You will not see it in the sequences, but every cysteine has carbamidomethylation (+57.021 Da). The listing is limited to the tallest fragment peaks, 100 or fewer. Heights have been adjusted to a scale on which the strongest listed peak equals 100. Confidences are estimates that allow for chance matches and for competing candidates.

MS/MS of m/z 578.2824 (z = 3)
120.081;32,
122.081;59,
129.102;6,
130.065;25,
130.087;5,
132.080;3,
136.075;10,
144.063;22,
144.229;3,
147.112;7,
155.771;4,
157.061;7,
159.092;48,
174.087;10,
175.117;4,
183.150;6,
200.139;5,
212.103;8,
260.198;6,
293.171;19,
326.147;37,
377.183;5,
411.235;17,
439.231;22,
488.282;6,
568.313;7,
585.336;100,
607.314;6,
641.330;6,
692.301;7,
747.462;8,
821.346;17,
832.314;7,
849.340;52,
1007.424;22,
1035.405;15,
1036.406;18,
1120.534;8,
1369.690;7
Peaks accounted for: 120.081 = imm(F), 129.102 = y1-H2O, 130.087 = y1-NH3, 136.075 = imm(Y), 147.112 = y1, 159.092 = imm(W), 174.087 = a2, 212.103 = int PN, 260.198 = y2, 293.171 = y5^2, 326.147 = int PNN, 439.231 = int IPNN, 488.282 = y4, 568.313 = y5-NH3, 585.336 = y5, 641.330 = y10^2, 821.346 = a7, 832.314 = b7-NH3, 849.340 = b7, 1007.424 = a8, 1035.405 = b8, 1036.406 = b8 13C
Ranking:
  NSSYFVEWIPNNIK plus a sodium ion in place of a proton (+21.982 Da), site not determined (0.90)
Observed mass: 1731.825 Da

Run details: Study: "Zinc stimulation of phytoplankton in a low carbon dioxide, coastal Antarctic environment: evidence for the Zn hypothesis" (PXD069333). Experimental condition: organism: marine phytoplankton community (marine metagenome); material: seawater particulate biomass on GFF filter; setting: coastal Antarctic surface ocean, shipboard incubation; treatment: zinc. Cleavage enzyme: trypsin. Data acquired on Orbitrap Fusion.